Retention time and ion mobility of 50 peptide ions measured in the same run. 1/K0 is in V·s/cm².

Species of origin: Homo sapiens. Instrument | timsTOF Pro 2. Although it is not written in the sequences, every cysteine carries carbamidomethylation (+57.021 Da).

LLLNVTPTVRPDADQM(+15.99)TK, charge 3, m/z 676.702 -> 1/K0 0.952, RT 62.8 min
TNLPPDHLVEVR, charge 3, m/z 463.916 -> 1/K0 0.799, RT 53.6 min
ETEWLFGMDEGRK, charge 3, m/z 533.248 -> 1/K0 0.843, RT 68.5 min
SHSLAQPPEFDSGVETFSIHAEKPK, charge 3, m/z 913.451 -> 1/K0 1.101, RT 62.0 min
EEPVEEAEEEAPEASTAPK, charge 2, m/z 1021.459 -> 1/K0 1.168, RT 54.4 min
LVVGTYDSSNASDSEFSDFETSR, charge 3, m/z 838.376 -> 1/K0 0.989, RT 73.7 min
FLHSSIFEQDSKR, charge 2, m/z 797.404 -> 1/K0 1.126, RT 45.4 min
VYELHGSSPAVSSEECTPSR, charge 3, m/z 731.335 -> 1/K0 0.937, RT 44.3 min
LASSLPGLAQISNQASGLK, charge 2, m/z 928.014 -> 1/K0 1.270, RT 78.6 min
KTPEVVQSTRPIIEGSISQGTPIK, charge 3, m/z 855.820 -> 1/K0 1.020, RT 61.2 min
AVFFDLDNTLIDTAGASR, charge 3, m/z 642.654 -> 1/K0 0.928, RT 93.6 min
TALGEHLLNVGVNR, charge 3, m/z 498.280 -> 1/K0 0.830, RT 59.6 min
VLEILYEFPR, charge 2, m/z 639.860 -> 1/K0 0.992, RT 88.0 min
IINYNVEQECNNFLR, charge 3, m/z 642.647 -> 1/K0 0.915, RT 69.9 min
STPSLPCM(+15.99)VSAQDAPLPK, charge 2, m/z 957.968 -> 1/K0 1.155, RT 65.0 min
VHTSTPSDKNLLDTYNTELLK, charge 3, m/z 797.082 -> 1/K0 0.985, RT 64.5 min
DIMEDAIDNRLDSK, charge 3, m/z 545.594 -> 1/K0 0.858, RT 64.0 min
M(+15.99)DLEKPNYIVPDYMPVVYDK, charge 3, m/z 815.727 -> 1/K0 0.958, RT 80.7 min
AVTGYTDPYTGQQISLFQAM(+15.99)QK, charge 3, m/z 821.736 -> 1/K0 1.079, RT 77.3 min
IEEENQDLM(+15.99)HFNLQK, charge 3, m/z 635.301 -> 1/K0 0.909, RT 55.0 min
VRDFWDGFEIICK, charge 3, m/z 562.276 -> 1/K0 0.852, RT 84.2 min
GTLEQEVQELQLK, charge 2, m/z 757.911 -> 1/K0 1.052, RT 75.1 min
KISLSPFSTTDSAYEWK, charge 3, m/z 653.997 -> 1/K0 0.895, RT 73.1 min
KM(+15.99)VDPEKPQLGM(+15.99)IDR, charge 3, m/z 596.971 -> 1/K0 0.908, RT 39.0 min
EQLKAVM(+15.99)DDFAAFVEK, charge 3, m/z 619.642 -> 1/K0 0.912, RT 76.5 min
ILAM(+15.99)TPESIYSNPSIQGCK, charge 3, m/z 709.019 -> 1/K0 0.978, RT 64.6 min
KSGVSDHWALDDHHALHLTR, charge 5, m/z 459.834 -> 1/K0 0.803, RT 46.2 min
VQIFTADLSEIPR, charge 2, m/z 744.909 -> 1/K0 1.060, RT 81.5 min
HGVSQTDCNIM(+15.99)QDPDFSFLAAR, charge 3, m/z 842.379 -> 1/K0 0.961, RT 71.7 min
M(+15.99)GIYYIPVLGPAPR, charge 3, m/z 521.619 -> 1/K0 0.849, RT 84.4 min
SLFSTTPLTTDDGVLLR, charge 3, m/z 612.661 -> 1/K0 0.901, RT 88.8 min
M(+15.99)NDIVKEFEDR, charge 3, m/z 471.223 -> 1/K0 0.804, RT 55.3 min
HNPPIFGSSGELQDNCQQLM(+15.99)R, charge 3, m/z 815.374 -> 1/K0 0.975, RT 57.9 min
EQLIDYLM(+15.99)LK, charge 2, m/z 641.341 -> 1/K0 0.968, RT 83.1 min
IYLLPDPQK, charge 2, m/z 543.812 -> 1/K0 0.890, RT 64.7 min
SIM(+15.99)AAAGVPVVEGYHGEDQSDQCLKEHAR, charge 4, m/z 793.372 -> 1/K0 1.033, RT 53.9 min
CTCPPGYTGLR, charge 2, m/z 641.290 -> 1/K0 0.954, RT 42.2 min
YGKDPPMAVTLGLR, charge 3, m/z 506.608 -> 1/K0 0.842, RT 62.4 min
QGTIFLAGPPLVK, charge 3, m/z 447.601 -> 1/K0 0.831, RT 78.6 min
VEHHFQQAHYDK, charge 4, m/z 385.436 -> 1/K0 0.729, RT 23.2 min
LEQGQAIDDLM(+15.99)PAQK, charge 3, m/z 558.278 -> 1/K0 0.878, RT 53.6 min
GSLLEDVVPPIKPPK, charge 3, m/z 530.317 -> 1/K0 0.807, RT 77.7 min
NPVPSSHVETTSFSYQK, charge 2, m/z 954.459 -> 1/K0 1.168, RT 47.2 min
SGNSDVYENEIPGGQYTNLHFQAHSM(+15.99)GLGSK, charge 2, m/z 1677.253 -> 1/K0 1.406, RT 65.6 min
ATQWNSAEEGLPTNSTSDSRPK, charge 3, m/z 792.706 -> 1/K0 1.051, RT 48.5 min
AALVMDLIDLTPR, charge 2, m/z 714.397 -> 1/K0 1.041, RT 96.7 min
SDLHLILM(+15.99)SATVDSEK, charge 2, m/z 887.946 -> 1/K0 1.131, RT 66.1 min
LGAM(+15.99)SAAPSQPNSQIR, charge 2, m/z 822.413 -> 1/K0 1.061, RT 39.0 min
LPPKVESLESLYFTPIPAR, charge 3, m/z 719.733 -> 1/K0 0.885, RT 84.6 min
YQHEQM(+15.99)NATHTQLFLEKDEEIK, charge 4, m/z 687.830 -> 1/K0 0.975, RT 46.7 min